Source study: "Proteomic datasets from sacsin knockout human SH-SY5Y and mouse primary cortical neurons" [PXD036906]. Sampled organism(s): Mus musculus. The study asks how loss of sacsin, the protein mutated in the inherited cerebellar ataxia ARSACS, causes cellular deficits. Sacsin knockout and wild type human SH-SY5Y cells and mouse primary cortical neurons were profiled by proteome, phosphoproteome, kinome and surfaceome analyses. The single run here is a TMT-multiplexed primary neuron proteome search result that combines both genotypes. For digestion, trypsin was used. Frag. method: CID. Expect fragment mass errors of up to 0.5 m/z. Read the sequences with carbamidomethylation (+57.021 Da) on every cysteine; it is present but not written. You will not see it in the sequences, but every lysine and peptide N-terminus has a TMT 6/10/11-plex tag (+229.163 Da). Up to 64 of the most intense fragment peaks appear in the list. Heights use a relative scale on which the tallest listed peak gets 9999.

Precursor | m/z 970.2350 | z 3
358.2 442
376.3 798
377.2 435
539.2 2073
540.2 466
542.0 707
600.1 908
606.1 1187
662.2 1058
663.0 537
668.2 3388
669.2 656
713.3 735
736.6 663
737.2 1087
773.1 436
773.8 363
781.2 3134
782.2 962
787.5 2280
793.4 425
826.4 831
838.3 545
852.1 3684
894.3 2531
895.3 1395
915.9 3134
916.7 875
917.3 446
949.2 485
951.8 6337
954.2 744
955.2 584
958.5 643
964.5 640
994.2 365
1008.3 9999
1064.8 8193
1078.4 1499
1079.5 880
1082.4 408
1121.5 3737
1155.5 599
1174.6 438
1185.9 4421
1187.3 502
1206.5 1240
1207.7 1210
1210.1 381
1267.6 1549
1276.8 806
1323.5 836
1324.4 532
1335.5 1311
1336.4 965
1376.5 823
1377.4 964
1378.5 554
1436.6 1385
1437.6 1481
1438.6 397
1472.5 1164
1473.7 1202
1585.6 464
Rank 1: QLEILQQQLLHEQALLLEYK, 99%
Theoretical neutral mass: 2907.6839 Da; Error: -0.3 ppm; Share of listed intensity explained: 81%; Protein's organism: Mus musculus; Residues the ladder does not order: Q1-E3, Q8-L9
Peaks accounted for: 1008.3 b(15)²⁺, 1064.8 b(16)²⁺, 951.8 b(14)²⁺, 1185.9 b(18)²⁺, 1121.5 b(17)²⁺, 852.1 b(12)²⁺, 668.2 y(3), 781.2 y(4), 915.9 b(13)²⁺, 894.3 y(5), 787.5 b(11)²⁺, 539.2 y(2), 1078.4 y(7), 1437.6 b(10) isotope, 895.3 y(5) isotope, 1436.6 b(10), 1335.5 y(9), 1206.5 y(8), 1473.7 y(10) isotope, 1472.5 y(10), 737.2 y(10)²⁺, 662.2 b(9)²⁺, 1336.4 y(9) isotope, 782.2 y(4) isotope, 600.1 b(3), 1079.5 y(7) isotope, 1323.5 b(9), 826.4 b(5), 376.3 y(1), 954.2 b(6), 713.3 b(4), 669.2 y(3) isotope, 1324.4 b(9) isotope, 540.2 y(2) isotope, 1585.6 y(11), 793.4 y(11)²⁺, 1082.4 b(7)